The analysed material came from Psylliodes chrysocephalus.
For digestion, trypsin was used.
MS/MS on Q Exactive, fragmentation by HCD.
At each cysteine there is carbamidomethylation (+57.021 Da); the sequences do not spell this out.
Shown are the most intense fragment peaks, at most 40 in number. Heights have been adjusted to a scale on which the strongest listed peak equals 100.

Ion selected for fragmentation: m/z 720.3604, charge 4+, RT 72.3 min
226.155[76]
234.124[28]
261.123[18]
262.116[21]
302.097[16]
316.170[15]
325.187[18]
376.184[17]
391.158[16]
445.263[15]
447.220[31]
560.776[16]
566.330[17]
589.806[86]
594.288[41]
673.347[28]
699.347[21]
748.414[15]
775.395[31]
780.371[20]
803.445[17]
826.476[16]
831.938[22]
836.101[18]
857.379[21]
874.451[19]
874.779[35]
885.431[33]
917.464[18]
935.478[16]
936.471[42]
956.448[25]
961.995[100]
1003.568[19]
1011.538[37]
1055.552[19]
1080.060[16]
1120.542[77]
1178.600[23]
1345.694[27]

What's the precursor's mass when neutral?
M = (m/z − 1.00728) × 4 = 2877.412 Da.

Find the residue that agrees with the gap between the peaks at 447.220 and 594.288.
Taking the difference yields 147.068, in agreement with phenylalanine (F), residue mass 147.068.

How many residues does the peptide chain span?
Its length is 26 residues.

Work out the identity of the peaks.
ion	m/z
y17^2+	962.00
y10	1120.54
internal PK	226.16
y25^3+	936.47
y5	594.29
y18^2+	1011.54
y23^3+ isotope	874.78
y14^2+	775.40
y4	447.22
y12^2+	673.35
y12	1345.69
b9	956.45
y15^2+	831.94
b8	857.38
y6	780.37
y23^3+	874.45
y24^3+	917.46
y22^3+	836.10
internal PY	261.12
y3	376.18
internal PKPTAA	566.33
y19^2+	1080.06
internal GED	302.10
y10^2+	560.78

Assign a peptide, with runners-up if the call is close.
1. AGEDFSIHVPYIGFPKPTAAWFANDK: very high

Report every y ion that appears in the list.
y3, y4, y5, y6, y10, y12, y14, y15, y17, y18, y19, y22, y23, y24 and y25.

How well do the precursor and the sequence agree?
Calculated m/z: 720.3604; error: 0.0 ppm.

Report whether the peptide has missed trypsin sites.
No site was missed.

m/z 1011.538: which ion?
The peak at m/z 1011.538 comes from y18^2+, that is, the last 18 residues (VPYIGFPKPTAAWFANDK), charge 2+.